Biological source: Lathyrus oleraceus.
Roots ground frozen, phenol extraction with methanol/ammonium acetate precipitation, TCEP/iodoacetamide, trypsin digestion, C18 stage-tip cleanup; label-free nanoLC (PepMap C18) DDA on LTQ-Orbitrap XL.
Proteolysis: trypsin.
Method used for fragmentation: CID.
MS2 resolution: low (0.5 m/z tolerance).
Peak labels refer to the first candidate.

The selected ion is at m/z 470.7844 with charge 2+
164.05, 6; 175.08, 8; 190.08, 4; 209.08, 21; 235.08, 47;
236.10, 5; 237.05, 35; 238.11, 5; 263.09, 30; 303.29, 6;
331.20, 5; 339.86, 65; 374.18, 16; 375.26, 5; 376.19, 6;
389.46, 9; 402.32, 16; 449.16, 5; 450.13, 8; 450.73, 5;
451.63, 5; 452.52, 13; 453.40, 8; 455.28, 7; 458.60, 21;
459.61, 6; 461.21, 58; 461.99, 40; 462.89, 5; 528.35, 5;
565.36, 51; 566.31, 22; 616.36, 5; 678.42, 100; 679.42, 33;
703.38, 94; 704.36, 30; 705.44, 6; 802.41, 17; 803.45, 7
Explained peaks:
y1 +R 175.08
y2 +K 303.29
y3 +V 402.32
y4 +Y 565.36
y5 +I 678.42
y5++ 339.86
y6++ +V 389.46
b2 +YV 263.09
b3 +I 376.19
a2 235.08
y4 13C 566.31
y5 13C 679.42
First choice: YVIYVKR
Confidence: firm
Chemical formula: C46H73N11O10
Calculated monoisotopic mass: 939.5542 Da
Precursor mass error: +0.1 ppm
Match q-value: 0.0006
Neutral mass: 939.554 Da
Order not fixed by the main ion series: none